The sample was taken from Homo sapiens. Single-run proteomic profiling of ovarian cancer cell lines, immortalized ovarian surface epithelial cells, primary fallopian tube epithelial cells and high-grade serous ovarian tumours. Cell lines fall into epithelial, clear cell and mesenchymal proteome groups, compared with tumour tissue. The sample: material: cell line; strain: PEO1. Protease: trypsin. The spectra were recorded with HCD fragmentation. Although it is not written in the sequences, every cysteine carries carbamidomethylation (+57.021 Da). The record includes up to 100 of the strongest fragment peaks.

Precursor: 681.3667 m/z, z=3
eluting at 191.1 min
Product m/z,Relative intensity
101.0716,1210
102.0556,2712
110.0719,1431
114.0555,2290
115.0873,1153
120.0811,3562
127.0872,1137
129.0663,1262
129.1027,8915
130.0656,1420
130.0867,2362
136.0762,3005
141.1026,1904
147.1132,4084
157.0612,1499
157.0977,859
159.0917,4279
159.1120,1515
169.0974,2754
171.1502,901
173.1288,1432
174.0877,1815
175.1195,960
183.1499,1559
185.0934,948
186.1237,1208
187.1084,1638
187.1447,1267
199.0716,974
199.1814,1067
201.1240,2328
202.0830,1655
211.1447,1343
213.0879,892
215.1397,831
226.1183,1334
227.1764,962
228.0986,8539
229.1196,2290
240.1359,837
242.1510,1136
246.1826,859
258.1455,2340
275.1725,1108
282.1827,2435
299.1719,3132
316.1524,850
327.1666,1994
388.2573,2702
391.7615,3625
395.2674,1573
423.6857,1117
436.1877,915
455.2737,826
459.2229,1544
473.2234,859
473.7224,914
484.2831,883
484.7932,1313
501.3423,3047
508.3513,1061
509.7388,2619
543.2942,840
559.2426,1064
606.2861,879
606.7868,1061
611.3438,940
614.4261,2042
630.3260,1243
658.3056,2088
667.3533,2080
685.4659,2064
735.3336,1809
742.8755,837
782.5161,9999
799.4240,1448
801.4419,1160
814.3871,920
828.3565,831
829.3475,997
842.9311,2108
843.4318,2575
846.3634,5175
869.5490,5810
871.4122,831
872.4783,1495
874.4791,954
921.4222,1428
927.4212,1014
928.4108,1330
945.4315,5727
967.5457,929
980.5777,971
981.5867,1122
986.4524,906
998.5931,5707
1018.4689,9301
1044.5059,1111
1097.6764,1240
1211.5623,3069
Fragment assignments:
147.11  y1 +K
275.17  y2 +Q
388.26  y3 +L
501.34  y4 +L
614.43  y5 +L
685.47  y6 +A
782.52  y7 +P
391.76  y7^2+
869.55  y8 +S
998.59  y9 +E
846.36  b7
423.69  b7^2+
945.43  b8 +V
473.22  b8^2+
1044.51  b9 +V
129.10  y1-H2O
130.09  y1-NH3
258.15  y2-NH3
980.58  y9-H2O
828.36  b7-H2O
829.35  b7-NH3
927.42  b8-H2O
928.41  b8-NH3
282.18  internal PAL
316.15  internal VES
395.27  internal PALL
508.35  internal PALLL
101.07  Imm-Q
102.06  Imm-E
159.09  Imm-W
473.72  b8^2+ isotope
981.59  y9-H2O isotope
Proposed sequence: WTKDGEEVVESPALLLQK
ID confidence: secure
Close rivals: none found
PTMs: none
Calculated monoisotopic mass: 2041.0732 Da
Intensity explained: 44%
Cleavages seen: 11 of 17
Species: Homo sapiens
Precursor neutral mass: 2041.078 Da
Order not fixed by the main ion series: W1-E7